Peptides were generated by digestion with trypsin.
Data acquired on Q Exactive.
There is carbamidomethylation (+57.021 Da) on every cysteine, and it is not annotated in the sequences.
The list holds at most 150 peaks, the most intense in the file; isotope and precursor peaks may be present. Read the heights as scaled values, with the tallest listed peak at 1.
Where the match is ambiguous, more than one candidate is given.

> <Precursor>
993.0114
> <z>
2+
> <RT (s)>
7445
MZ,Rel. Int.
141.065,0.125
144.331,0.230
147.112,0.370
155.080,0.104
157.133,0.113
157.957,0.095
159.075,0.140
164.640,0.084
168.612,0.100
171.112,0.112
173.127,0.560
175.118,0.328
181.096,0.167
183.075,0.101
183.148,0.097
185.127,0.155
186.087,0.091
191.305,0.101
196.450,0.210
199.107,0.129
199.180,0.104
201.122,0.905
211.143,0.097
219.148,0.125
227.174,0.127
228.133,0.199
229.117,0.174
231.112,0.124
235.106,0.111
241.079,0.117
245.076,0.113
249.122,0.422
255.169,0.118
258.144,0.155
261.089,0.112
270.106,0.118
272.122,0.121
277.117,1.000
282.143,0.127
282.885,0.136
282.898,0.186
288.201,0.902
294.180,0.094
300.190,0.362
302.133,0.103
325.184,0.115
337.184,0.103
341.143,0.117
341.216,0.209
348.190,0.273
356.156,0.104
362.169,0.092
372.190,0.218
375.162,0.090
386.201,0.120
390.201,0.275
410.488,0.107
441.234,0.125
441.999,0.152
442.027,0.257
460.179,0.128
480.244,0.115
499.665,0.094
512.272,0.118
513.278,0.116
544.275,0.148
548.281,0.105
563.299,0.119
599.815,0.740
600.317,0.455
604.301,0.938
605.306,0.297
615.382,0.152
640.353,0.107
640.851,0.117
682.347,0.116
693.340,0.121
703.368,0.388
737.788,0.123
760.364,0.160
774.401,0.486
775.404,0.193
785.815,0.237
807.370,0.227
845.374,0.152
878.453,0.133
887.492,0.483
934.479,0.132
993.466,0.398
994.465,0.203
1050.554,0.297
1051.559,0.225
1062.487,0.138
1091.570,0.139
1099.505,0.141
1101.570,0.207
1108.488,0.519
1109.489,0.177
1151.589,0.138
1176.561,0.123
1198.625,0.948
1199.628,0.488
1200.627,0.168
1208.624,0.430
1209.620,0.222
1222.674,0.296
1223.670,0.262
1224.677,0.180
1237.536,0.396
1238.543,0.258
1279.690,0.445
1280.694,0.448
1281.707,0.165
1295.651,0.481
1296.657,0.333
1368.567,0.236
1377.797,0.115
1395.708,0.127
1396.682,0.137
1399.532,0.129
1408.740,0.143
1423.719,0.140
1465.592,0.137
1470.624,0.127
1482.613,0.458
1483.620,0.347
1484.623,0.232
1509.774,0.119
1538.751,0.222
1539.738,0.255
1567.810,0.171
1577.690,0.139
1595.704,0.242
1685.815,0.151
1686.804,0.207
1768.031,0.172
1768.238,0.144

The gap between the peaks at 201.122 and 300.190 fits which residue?
Gap of 99.068 observed, consistent with residue mass 99.068 for valine (V).

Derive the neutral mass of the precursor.
1984.008 Da, from (m/z − 1.00728) × 2.

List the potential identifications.
SLVFDQSGTYLAVGGSDIR (very likely)

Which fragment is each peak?
y1 at 175.118 | y2 at 288.201 | y6 at 604.301 | y7 at 703.368 | y8 at 774.401 | y9 at 887.492 | y10 at 1050.554 | y11 at 1151.589 | y12 at 1208.624 | y13 at 1295.651 | y14 at 1423.719 | y15 at 1538.751 | y16 at 1685.815 | b2 at 201.122 | b3 at 300.190 | y3-NH3 at 386.201 | b5-H2O at 544.275 | a2 at 173.127 | int(AVG) at 228.133 | int(LAVG) at 341.216 | int(YLA) at 348.190 | int(VFD) at 362.169 | y6 iso1 at 605.306 | y8 iso1 at 775.404 | y10 iso1 at 1051.559 | y12 iso1 at 1209.620 | y13 iso1 at 1296.657